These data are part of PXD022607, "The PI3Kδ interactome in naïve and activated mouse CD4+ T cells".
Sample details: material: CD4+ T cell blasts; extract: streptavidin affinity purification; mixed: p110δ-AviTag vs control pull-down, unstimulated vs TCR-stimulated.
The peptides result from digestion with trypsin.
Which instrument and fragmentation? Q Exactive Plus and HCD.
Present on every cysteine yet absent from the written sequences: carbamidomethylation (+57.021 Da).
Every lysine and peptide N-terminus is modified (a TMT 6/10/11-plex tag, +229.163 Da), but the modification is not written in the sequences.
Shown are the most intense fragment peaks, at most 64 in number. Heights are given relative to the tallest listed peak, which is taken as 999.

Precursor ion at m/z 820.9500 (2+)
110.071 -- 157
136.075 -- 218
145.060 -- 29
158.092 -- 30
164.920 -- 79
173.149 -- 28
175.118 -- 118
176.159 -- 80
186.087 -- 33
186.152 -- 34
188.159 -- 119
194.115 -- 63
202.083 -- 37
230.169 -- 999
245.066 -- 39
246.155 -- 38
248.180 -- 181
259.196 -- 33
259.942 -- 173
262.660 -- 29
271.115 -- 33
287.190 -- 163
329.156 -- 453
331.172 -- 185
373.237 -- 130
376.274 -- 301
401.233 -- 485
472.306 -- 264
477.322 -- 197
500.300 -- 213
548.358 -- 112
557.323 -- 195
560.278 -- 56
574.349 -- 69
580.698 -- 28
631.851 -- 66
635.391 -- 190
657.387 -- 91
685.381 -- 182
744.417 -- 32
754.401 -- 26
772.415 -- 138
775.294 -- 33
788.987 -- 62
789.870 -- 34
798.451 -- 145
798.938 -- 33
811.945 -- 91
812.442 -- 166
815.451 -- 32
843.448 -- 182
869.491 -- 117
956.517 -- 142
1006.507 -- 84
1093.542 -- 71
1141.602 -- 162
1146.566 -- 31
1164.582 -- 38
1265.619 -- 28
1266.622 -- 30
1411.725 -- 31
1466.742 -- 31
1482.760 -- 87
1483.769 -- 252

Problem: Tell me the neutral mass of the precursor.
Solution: It is 1639.885 Da, since (m/z − 1.00728) × 2 gives that value.

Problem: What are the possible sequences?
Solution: GNVGQSAYSATK
Chance of being right: 0.99
Lower-ranked matches: none in contention

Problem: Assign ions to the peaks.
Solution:
y1	376.274
y2	477.322
y3	548.358
y4	635.391
y5	798.451
y6	869.491
y7	956.517
y9	1141.602
b1	287.190
b2	401.233
b3	500.300
b4	557.323
b5	685.381
b6	772.415
b7	843.448
b8	1006.507
b9	1093.542
b10	1164.582
b11	1265.619
b6-H2O	754.401
b10-H2O	1146.566
a1	259.196
a2	373.237
a3	472.306
a5	657.387
a6	744.417
a7	815.451
prec-H2O²⁺	811.945
prec-NH3²⁺	812.442
internal GQ-CO	158.092
internal GQ	186.087
immonium Y	136.075
whole tag	230.169
b11 iso1	1266.622